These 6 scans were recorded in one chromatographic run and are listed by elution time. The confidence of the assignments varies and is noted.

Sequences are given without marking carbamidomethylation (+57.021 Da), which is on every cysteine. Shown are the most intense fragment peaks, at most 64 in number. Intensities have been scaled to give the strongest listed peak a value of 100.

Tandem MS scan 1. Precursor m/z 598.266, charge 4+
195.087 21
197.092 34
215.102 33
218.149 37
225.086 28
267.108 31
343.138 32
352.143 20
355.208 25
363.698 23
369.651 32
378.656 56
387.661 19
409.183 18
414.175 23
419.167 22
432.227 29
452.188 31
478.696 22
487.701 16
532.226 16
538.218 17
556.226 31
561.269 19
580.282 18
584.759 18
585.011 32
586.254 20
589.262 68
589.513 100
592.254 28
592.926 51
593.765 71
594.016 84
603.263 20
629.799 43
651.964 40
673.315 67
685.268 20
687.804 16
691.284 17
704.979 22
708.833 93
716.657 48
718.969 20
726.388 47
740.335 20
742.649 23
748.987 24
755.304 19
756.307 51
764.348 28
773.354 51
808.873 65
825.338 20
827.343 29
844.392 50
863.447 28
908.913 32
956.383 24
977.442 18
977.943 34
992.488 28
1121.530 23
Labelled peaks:
218.149  y2
355.208  y3
726.388  y7
363.698  y7++
863.447  y8
432.227  y8++
992.488  y9
1121.530  y10
561.269  y10++
629.799  y11++
673.315  y12++
708.833  y13++
773.354  y14++
808.873  y15++
844.392  y16++
908.913  y17++
977.442  y18++
651.964  y18+++
716.657  y20+++
740.335  y21+++
352.143  b6++
387.661  b7++
487.701  b9++
580.282  y6-H2O
764.348  y14-H2O++
225.086  b2-H2O
419.167  b4-H2O
556.226  b5-H2O
685.268  b6-H2O
343.138  b6-H2O++
756.307  b7-H2O
378.656  b7-H2O++
827.343  b8-H2O
414.175  b8-H2O++
956.383  b9-H2O
478.696  b9-H2O++
755.304  b14-H2O++
215.102  a2
593.765  p-H2O++++
594.016  p-NH3++++
195.087  int. GH
267.108  int. HE
409.183  int. HEAA
977.943  y18++ iso1
Best match: (+42.01)-EAGHHEAAEASHEEHKGGEHAK [toss-up]

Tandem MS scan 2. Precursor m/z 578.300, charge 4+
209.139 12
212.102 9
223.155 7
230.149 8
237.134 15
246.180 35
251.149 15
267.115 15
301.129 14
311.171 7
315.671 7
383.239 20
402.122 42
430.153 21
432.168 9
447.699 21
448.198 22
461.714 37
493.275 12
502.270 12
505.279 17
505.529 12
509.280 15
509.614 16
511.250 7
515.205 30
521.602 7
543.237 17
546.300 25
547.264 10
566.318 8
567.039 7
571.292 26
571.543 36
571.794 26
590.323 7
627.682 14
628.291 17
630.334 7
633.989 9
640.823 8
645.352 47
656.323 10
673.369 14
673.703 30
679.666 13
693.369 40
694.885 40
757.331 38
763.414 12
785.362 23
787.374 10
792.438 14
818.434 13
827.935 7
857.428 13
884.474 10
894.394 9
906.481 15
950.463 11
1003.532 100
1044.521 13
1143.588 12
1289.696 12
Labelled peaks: -
Best match: no reliable match

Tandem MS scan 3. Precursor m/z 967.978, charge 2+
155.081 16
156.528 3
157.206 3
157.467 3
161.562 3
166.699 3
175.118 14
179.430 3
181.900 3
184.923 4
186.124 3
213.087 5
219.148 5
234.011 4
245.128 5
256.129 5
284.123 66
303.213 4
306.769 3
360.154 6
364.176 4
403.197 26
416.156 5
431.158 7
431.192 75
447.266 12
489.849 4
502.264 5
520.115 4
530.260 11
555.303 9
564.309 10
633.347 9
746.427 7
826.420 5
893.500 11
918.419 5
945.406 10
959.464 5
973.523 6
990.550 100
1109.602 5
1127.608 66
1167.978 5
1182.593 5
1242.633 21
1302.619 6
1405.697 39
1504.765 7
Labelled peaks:
175.118  y1
303.213  y2
447.266  y4
633.347  y5
746.427  y6
893.500  y7
990.550  y8
1127.608  y9
564.309  y9++
1242.633  y10
1405.697  y11
1504.765  y12
826.420  y13++
155.081  b2
284.123  b3
431.192  b4
530.260  b5
945.406  b8
1302.619  b11
973.523  y8-NH3
1109.602  y9-H2O
555.303  y9-H2O++
256.129  a3
403.197  a4
502.264  a5
959.464  p-NH3++
245.128  int. PF
416.156  int. YDH
Best match: (+26.02)-AGEFVYDHPFLWGSKR [very likely]
Source protein: cytochrome-c oxidase (Fjoh_2537, A5FGW0)
Organism: Flavobacterium johnsoniae

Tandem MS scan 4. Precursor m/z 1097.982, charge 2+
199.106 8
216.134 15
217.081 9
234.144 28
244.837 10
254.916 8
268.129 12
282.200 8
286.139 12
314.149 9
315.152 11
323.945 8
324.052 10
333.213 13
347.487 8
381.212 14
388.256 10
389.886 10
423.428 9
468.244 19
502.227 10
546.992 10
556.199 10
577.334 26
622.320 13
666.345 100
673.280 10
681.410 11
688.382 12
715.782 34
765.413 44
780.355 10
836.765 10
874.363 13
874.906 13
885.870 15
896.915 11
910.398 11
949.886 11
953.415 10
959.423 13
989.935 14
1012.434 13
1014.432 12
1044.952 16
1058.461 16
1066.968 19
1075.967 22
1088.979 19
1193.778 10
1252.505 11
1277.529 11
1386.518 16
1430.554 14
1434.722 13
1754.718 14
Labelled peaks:
234.144  y2
381.212  y3
468.244  y4
666.345  y6
765.413  y7
896.915  y17++
217.081  b2
673.280  b7
1430.554  b14
216.134  y2-H2O
556.199  b6-H2O
1058.461  b11-NH3
1088.979  p-H2O++
268.129  int. PTS-H2O
286.139  int. PTS
Best match: TDADGNVISTTTTDVPTSFSK + a calcium ion in place of two protons (+37.947 Da) (site open) [toss-up]

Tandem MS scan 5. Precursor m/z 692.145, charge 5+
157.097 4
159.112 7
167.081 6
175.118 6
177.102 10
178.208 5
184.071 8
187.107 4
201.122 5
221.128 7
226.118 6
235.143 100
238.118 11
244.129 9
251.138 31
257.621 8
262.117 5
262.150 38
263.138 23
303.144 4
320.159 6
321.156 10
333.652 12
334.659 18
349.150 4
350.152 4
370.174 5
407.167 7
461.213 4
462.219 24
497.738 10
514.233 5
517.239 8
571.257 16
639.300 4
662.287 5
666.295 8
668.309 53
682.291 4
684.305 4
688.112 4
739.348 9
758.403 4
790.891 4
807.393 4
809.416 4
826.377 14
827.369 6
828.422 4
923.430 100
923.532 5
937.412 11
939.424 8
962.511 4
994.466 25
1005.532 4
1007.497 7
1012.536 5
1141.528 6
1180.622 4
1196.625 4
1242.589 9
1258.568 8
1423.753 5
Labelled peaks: -
Best match: no peptide assigned

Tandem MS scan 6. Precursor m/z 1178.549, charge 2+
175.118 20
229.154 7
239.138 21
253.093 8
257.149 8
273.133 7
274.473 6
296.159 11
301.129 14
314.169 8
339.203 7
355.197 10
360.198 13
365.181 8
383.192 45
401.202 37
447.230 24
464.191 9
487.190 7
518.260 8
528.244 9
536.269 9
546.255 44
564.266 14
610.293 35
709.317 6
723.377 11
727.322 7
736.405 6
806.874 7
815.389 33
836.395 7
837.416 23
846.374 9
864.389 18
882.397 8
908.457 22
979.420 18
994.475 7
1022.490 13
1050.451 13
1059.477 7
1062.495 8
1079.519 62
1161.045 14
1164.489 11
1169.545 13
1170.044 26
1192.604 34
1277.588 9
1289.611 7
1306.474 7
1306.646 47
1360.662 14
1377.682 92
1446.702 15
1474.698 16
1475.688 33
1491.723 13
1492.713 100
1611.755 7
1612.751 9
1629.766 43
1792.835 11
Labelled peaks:
175.118  y1
360.198  y3
447.230  y4
610.293  y5
723.377  y6
837.416  y7
908.457  y8
1022.490  y9
1079.519  y10
1192.604  y11
1306.646  y12
1377.682  y13
1491.723  y14
979.420  b8
1050.451  b9
1277.588  b11
1062.495  y10-NH3
1289.611  y12-NH3
1360.662  y13-NH3
1474.698  y14-NH3
1611.755  y15-NH3
1169.545  p-H2O++
1170.044  p-NH3++
273.133  int. YH-CO
301.129  int. YH
464.191  int. YYH
1612.751  y15-NH3 iso1
Best match: (+43.01)-LTGSYYHNANLGNANIYSANR [likely]

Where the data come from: Sample species: Flavobacterium johnsoniae UW101. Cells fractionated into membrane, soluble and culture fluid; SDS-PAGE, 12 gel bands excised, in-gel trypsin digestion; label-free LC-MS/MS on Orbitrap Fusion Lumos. Sample details: strain: UW101; extract: SDS-PAGE gel bands, trypsin digest. Protease for the digest: trypsin. Acquired on Orbitrap Fusion Lumos.